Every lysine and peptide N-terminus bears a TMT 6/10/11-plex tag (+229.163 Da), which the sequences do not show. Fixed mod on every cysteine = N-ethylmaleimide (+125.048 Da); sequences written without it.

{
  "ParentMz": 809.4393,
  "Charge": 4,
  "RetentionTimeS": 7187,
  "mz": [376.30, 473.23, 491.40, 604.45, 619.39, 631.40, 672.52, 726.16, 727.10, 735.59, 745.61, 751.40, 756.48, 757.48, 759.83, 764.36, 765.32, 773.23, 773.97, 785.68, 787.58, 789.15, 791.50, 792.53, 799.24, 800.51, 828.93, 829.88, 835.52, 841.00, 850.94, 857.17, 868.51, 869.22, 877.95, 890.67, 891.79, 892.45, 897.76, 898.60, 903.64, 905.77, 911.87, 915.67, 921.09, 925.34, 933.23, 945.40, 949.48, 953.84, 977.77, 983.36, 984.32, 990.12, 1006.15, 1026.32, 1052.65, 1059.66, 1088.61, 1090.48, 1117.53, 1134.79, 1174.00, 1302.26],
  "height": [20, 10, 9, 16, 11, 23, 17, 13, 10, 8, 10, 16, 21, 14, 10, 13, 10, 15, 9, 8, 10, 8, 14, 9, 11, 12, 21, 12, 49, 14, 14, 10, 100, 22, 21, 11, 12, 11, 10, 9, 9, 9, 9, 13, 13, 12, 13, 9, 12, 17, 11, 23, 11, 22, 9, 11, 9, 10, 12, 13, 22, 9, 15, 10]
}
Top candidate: VVMITGDNPLTACHVAQELHFIDK (0.99)
Modified residues: only the fixed ones; Calculated monoisotopic mass: 3233.6983 Da; Error: +9.2 ppm; Bond coverage: 11 of 23; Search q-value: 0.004; Measured neutral mass: 3233.728 Da
Peak labels: 376.30 is y1 | 491.40 is y2 | 604.45 is y3 | 672.52 is b4 | 751.40 is y4 | 835.52 is b13^2 | 897.76 is y12^2 | 933.23 is y13^2 | 945.40 is b7 | 953.84 is b15^2 or b23^3 | 1059.66 is b8 | 1088.61 is y16^2 | 1117.53 is b18^2

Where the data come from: This sample is of Mus musculus origin. The peptides come from proteins digested with trypsin. Instrument: LTQ Orbitrap Velos, CID. Fragment m/z values are accurate only to about 0.5.